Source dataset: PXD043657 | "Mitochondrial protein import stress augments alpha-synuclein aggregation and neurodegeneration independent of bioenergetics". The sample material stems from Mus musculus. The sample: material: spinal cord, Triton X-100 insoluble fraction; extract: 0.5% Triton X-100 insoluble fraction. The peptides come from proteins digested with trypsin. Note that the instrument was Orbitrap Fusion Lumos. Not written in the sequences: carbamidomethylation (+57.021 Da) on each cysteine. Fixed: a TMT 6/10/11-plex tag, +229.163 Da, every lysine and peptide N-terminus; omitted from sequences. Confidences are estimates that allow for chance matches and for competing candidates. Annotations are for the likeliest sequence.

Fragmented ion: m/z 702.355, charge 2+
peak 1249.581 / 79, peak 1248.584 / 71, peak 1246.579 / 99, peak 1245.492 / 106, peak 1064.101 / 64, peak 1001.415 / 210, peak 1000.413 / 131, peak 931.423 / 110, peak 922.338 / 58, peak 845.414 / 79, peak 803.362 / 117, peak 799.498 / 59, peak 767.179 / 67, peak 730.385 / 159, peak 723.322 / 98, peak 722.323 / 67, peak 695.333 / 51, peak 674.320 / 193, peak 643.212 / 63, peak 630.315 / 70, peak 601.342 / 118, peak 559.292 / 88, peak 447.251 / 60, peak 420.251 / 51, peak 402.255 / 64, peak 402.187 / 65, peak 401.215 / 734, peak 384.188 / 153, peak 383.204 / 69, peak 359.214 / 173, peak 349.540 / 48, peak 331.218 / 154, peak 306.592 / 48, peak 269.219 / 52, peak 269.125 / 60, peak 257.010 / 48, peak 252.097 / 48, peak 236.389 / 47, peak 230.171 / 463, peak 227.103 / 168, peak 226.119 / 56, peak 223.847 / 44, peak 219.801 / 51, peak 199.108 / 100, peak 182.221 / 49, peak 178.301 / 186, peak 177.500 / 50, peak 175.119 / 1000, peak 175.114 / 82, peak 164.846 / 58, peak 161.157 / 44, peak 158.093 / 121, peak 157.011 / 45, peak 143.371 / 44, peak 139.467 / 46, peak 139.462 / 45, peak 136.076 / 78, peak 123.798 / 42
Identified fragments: 175.119 [y1]; 230.171 [whole tag]; 674.320 [b4]; 359.214 [b1]; 730.385 [y6]; 331.218 [a1]; 158.093 [y1-17]; 601.342 [y5]; 803.362 [b5]; 931.423 [b6]; 559.292 [b3]; 845.414 [y7]; 402.255 [a2]
Putative IDs:
  EAEDEQAINR, probability 99%
PTMs: only the fixed ones; Monoisotopic mass: 1402.6891 Da; Bond coverage: 6 of 9; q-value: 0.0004; Protein match: HEAT repeat-containing protein 1 (Heatr1, G3X9B1)